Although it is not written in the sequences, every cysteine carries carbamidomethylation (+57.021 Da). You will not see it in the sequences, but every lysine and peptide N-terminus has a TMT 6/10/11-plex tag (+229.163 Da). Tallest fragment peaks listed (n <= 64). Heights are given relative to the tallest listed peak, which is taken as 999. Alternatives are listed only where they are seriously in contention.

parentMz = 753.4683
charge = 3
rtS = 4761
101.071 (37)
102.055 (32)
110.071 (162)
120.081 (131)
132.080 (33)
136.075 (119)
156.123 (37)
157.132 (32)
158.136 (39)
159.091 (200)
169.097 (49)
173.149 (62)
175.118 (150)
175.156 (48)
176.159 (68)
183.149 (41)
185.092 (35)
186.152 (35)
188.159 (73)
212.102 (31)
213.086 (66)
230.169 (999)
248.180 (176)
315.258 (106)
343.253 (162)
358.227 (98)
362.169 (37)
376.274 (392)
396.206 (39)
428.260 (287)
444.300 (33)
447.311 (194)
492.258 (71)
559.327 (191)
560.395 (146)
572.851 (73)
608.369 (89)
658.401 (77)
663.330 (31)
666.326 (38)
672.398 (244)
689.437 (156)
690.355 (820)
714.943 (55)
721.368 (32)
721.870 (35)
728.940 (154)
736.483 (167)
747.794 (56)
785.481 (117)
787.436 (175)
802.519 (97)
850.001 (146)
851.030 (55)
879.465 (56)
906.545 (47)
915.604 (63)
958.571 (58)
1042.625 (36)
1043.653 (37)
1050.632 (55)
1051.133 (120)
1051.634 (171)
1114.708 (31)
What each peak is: 376.27: y1, 447.31: y2, 560.40: y3, 689.44: y4, 802.52: y5, 915.60: y6, 1043.65: y7, 1114.71: y8, 736.48: y9++, 958.57: y13++, 343.25: b1, 444.30: b2, 559.33: b3, 787.44: b5, 572.85: b6++, 608.37: b7++, 672.40: b8++, 728.94: b9++, 785.48: b10++, 850.00: b11++, 906.55: b12++, 315.26: a1, 747.79: precursor-NH3+++, 101.07: imm. Q, 102.06: imm. E, 230.17: whole tag
Top hit: LTDLDKAQLLEIAK
Confidence: confident, 99%
Alternative assignments: none found
Modifications: only the fixed ones
Theoretical neutral mass: 2257.3866 Da
Mass error: -1.5 ppm
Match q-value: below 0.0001
Order not shown by the fragments: L4-D5

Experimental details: Taxon: Mus musculus. Sample details: material: CD4+ T cell blasts; extract: streptavidin affinity purification; mixed: p110δ-AviTag vs control pull-down, unstimulated vs TCR-stimulated. Proteins were digested with trypsin. Acquired on Q Exactive Plus with HCD.